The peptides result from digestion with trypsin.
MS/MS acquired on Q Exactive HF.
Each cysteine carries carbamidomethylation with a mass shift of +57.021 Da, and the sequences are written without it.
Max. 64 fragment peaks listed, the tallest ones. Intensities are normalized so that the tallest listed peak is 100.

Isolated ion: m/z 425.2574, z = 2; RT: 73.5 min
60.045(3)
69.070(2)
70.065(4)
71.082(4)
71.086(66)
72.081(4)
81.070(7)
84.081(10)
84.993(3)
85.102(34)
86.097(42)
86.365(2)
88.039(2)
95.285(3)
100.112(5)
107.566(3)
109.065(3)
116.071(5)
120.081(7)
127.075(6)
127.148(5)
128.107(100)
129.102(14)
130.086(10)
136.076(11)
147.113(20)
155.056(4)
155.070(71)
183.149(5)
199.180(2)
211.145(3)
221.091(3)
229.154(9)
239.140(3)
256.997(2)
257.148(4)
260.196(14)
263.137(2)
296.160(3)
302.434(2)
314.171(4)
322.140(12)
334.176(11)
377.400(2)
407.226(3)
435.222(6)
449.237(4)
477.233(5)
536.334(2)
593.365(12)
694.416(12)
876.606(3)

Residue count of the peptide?
Residues: 7.

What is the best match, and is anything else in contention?
[+42.0106]-ITGYIIK - good

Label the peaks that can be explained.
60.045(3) [?]
69.070(2) [?]
70.065(4) [?]
71.082(4) [?]
71.086(66) [?]
72.081(4) [?]
81.070(7) [?]
84.081(10) [immonium K-NH3]
84.993(3) [?]
85.102(34) [?]
86.097(42) [immonium L/I]
86.365(2) [?]
88.039(2) [?]
95.285(3) [?]
100.112(5) [?]
107.566(3) [?]
109.065(3) [?]
116.071(5) [?]
120.081(7) [?]
127.075(6) [?]
127.148(5) [?]
128.107(100) [a1]
129.102(14) [y1-H2O]
130.086(10) [y1-NH3]
136.076(11) [immonium Y]
147.113(20) [y1]
155.056(4) [?]
155.070(71) [?]
183.149(5) [?]
199.180(2) [?]
211.145(3) [?]
221.091(3) [GY internal]
229.154(9) [a2]
239.140(3) [b2-H2O]
256.997(2) [?]
257.148(4) [b2]
260.196(14) [y2]
263.137(2) [?]
296.160(3) [b3-H2O]
302.434(2) [?]
314.171(4) [b3]
322.140(12) [TGY internal]
334.176(11) [GYI internal]
377.400(2) [?]
407.226(3) [?]
435.222(6) [TGYI internal]
449.237(4) [a4]
477.233(5) [b4]
536.334(2) [?]
593.365(12) [y5]
694.416(12) [y6]
876.606(3) [?]

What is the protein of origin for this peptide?
Fibronectin (FN1, P02751), residues 2021 to 2027.

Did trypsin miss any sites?
No.

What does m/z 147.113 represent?
m/z 147.113 is due to y1, that is, the last residue (K), charge 1+.

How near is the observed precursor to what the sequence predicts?
Calculated m/z 425.2577 implies an error of -0.6 ppm.